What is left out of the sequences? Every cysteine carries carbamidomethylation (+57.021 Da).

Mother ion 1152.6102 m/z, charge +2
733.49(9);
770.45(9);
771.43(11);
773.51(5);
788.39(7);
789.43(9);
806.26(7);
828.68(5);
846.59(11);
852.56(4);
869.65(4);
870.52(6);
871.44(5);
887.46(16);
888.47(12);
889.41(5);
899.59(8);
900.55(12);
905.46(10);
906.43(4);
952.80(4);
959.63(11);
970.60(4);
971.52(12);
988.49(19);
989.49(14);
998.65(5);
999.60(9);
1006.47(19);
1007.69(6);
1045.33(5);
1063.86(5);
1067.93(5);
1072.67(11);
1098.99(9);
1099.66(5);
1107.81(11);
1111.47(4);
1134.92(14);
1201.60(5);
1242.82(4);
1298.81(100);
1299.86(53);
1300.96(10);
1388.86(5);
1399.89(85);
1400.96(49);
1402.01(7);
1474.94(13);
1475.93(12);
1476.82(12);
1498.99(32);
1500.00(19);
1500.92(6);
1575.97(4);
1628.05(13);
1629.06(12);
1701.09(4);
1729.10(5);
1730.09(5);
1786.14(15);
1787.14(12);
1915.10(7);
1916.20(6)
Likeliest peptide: NGFAEGTEVTPELLLETGVISK - strong
Elemental formula: C102H166N24O36
Error: +7.0 ppm
Matched intensity: 66%
Bond coverage: 12 of 21
Protein's organism: Bacillus subtilis
Precursor neutral mass: 2303.206 Da
Peptide ends: one end was not made by the enzyme
Order not shown by the fragments: N1-A4, P11-E12, T17-K22
Peak identities: 733.49 y(7); 788.39 b(8)-H2O; 789.43 b(8)-NH3; 828.68 y(8)-H2O; 846.59 y(8); 887.46 b(9)-H2O; 905.46 b(9); 906.43 b(9) iso1; 959.63 y(9); 988.49 b(10)-H2O; 1006.47 b(10); 1072.67 y(10); 1298.81 y(12); 1299.86 y(12) iso1; 1399.89 y(13); 1400.96 y(13) iso1; 1498.99 y(14); 1500.00 y(14) iso1; 1628.05 y(15); 1629.06 y(15) iso1; 1701.09 b(16); 1729.10 y(16); 1730.09 y(16) iso1; 1786.14 y(17); 1787.14 y(17) iso1; 1915.10 y(18); 1916.20 y(18) iso1

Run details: This one is from Bacillus subtilis subsp. subtilis str. 168. The sample: strain: 168 trp+; material: cells (intracellular proteins); extract: Lys-C digest; method: LTQ Orbitrap Elite, CID. Fragmented by CID. Fragment m/z values are accurate only to about 0.5.